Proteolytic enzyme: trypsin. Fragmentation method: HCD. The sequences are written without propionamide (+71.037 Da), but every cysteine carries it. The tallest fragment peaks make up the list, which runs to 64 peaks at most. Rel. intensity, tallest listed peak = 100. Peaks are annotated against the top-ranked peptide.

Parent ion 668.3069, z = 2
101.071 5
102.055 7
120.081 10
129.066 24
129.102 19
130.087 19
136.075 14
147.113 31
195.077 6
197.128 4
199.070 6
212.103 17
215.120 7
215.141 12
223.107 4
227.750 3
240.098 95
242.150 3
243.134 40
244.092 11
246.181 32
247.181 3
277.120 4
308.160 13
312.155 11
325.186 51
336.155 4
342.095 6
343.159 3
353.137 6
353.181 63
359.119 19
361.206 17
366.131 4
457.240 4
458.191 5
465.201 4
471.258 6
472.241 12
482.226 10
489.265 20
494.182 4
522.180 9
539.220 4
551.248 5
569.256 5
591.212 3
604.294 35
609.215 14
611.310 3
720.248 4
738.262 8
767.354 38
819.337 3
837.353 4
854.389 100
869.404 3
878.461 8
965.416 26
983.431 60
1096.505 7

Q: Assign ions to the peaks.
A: 147.113: y1 | 246.181: y2 | 361.206: y3 | 489.265: y4 | 604.294: y5 | 767.354: y6 | 854.389: y7 | 983.431: y8 | 1096.505: y9 | 240.098: b2 | 353.181: b3 | 482.226: b4 | 569.256: b5 | 129.102: y1-18 | 130.087: y1-17 | 471.258: y4-18 | 472.241: y4-17 | 965.416: y8-18 | 336.155: b3-17 | 465.201: b4-17 | 551.248: b5-18 | 212.103: a2 | 325.186: a3 | 215.141: internal-IE-28 | 242.150: internal-QI | 243.134: internal-IE | 244.092: internal-DQ | 343.159: internal-QDV | 359.119: internal-DQD | 366.131: internal-SYD | 458.191: internal-DQDV | 522.180: internal-YDQD | 101.071: immonium Q | 102.055: immonium E | 136.075: immonium Y

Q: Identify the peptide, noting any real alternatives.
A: [Gln->pyro-Glu]-QQIESYDQDVK 0.99

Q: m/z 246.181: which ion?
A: The ion y2 accounts for m/z 246.181: the last 2 residues (VK), charge 1+.